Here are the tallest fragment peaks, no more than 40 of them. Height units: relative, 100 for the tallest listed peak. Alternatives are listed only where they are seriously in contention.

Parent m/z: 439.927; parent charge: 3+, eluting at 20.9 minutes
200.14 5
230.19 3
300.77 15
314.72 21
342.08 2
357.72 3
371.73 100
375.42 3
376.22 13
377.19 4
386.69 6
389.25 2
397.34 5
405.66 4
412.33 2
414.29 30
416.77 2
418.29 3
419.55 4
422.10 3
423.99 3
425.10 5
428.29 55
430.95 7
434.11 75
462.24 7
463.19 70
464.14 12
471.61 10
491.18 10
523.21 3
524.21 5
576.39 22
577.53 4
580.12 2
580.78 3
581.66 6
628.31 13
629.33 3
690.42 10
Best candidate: (+229.16)-NFHNISK(+229.16)
ID confidence: very high, 98%
Formula: C54[13C]8H98N14[15N]2O15
Calculated monoisotopic mass: 1316.7607 Da
Cleavages seen: 5 of 6
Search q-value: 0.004
Protein's organism: Mus musculus
Measured neutral mass: 1316.759 Da
Residues whose order the peaks leave open: N1-F2
Marked peaks:
  371.73 b4++
  434.11 parent-H2O+++
  463.19 y2 or a2
  428.29 b5++
  414.29 y5++
  576.39 y3
  314.72 b3++
  628.31 b3
  376.22 y1
  491.18 b2
  690.42 y4
  471.61 b6++
  377.19 y1 iso1
  577.53 y3 iso1
  629.33 b3 iso1

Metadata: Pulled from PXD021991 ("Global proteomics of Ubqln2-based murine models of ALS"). The study covers Homo sapiens and Mus musculus. Urea lysis, reduction/alkylation, methanol-chloroform precipitation, LysC/trypsin digestion, TMT10-plex labelling, basic-pH reversed-phase fractionation (12 fractions), nanoLC C18 with SPS-MS3 on an Orbitrap Fusion. Sample conditions: material: hippocampus; tmt channels: Ubqln2 knockout and wild type littermates mixed; method: TMT10-plex SPS-MS3, Orbitrap Fusion; fraction: 2. The peptides come from proteins digested with trypsin. Fragmentation mode: CID. MS2 resolution: low (0.5 m/z tolerance).